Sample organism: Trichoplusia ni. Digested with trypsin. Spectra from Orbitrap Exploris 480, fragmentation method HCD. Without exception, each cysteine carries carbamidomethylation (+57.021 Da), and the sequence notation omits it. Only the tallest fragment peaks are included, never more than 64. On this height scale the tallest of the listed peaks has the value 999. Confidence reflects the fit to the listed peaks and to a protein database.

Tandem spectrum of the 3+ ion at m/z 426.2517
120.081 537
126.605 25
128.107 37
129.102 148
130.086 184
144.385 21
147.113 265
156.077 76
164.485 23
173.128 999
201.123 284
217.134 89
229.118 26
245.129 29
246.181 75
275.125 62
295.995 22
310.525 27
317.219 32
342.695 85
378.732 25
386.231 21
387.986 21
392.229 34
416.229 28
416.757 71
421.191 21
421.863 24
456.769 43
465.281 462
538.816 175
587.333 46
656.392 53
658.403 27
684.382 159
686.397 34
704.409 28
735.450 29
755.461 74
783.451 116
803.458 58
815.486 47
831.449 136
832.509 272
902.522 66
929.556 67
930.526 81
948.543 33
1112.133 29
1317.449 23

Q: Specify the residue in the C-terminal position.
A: Lysine [K].

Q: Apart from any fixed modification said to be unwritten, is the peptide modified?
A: No modification to report.

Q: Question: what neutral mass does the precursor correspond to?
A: Applying (m/z − 1.00728) × 3 yields 1275.733 Da.

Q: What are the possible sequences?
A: SLFPPRVYAVK
Reliability: confident, 99%

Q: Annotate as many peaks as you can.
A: 120.081: F immonium, 129.102: y1-18, 130.086: y1-17, 147.113: y1, 173.128: a2, 201.123: b2, 217.134: int(FP-28), 245.129: int(FP), 246.181: y2, 310.525: y8^3, 317.219: y3, 416.757: y7^2, 456.769: y8-17^2, 465.281: y8^2, 538.816: y9^2, 587.333: int(PRVYA), 684.382: int(PPRVYA), 686.397: int(PRVYAV), 735.450: y6, 832.509: y7, 929.556: y8